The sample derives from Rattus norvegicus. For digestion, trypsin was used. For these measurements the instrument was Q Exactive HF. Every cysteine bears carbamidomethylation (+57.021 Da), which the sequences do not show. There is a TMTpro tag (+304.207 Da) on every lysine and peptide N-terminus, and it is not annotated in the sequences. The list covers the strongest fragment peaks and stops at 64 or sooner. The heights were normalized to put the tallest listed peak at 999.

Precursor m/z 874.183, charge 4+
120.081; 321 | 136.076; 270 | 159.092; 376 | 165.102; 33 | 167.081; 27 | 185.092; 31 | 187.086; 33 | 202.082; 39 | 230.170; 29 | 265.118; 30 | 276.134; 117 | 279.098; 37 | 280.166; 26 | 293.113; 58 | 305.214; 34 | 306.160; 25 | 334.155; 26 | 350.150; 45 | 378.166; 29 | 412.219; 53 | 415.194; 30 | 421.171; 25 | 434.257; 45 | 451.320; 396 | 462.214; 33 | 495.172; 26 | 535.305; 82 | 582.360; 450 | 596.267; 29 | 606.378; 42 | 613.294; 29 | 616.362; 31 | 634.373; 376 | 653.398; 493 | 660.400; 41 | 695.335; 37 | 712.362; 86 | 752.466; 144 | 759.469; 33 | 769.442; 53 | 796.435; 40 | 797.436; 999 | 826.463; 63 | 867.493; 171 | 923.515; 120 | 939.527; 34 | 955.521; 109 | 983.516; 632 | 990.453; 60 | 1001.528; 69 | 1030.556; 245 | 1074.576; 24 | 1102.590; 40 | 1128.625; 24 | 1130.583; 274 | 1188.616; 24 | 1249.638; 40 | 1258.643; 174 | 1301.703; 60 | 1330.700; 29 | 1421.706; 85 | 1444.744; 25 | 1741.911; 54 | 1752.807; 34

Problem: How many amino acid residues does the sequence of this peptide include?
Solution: Its length is 24 residues.

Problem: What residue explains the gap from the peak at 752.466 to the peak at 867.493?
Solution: The step is 115.027; aspartate (D) has residue mass 115.027 and matches it.

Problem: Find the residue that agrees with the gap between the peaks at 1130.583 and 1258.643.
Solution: The gap amounts to 128.060; the matching residue is glutamine (Q) at residue mass 128.059.

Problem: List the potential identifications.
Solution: ETVYWFQYESDPSLNSNVYDVAMK, 99%

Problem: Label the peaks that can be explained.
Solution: 120.081 F immonium, 136.076 Y immonium, 159.092 W immonium, 167.081 internal-PS-H2O, 185.092 internal-PS, 202.082 internal-NS, 265.118 internal-YE-CO, 276.134 internal-FQ, 279.098 internal-YD, 293.113 internal-YE, 305.214 whole tag, 306.160 internal-WF-CO, 334.155 internal-WF, 350.150 internal-YW, 378.166 internal-VYD, 412.219 internal-PSLN, 415.194 internal-NSNV, 421.171 internal-QYE, 434.257 b1, 451.320 y1, 462.214 internal-WFQ, 495.172 internal-YESD, 535.305 b2, 582.360 y2, 606.378 a3, 613.294 internal-PSLNSN, 616.362 b3-H2O, 634.373 b3, 653.398 y3, 752.466 y4, 769.442 a4, 797.436 b4, 867.493 y5, 955.521 a5, 983.516 b5, 1030.556 y6, 1102.590 a6, 1130.583 b6, 1258.643 b7, 1330.700 y9, 1421.706 b8, 1444.744 y10, 1741.911 y13, 1752.807 b11

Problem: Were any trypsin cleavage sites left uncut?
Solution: None present.

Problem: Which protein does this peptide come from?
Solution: Deubiquitinating protein VCPIP1 (Vcpip1, Q8CF97), residues 604 to 627.